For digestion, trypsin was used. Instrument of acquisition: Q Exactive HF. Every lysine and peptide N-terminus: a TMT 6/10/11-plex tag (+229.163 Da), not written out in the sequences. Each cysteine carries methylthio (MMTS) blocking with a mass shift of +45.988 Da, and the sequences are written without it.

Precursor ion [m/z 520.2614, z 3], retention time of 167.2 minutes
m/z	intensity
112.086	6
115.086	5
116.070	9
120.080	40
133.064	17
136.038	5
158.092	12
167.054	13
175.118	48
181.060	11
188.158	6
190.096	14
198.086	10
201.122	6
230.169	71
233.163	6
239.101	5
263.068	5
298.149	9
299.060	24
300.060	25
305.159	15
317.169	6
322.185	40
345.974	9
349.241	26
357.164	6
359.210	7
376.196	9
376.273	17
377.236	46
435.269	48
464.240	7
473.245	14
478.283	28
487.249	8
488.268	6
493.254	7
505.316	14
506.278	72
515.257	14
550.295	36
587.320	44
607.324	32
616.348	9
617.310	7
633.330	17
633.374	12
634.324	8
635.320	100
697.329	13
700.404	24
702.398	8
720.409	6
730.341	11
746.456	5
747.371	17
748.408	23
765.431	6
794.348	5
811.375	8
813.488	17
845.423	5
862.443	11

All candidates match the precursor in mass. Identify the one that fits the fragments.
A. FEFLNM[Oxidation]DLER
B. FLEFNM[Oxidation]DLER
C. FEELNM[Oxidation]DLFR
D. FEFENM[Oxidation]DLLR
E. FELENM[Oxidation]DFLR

FEELNM[Oxidation]DLFR, labeled C.

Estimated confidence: 99%
Fragment matches:
Imm-R-NH3	112.09
Imm-F	120.08
y(1)-NH3	158.09
y(1)	175.12
tag ion	230.17
internal-M[Oxidation]D	263.07
y(2)-NH3	305.16
y(2)	322.19
a(1)	349.24
b(1)	377.24
y(3)	435.27
a(2)	478.28
b(2)-H2O	488.27
b(2)	506.28
y(4)	550.30
a(3)	607.32
b(3)-H2O	617.31
y(5)-CH4SO	633.33
b(3)	635.32
y(5)	697.33
a(4)	720.41
y(6)-CH4SO	747.37
b(4)	748.41
y(6)-NH3	794.35
y(6)	811.38
b(5)-NH3	845.42
b(5)	862.44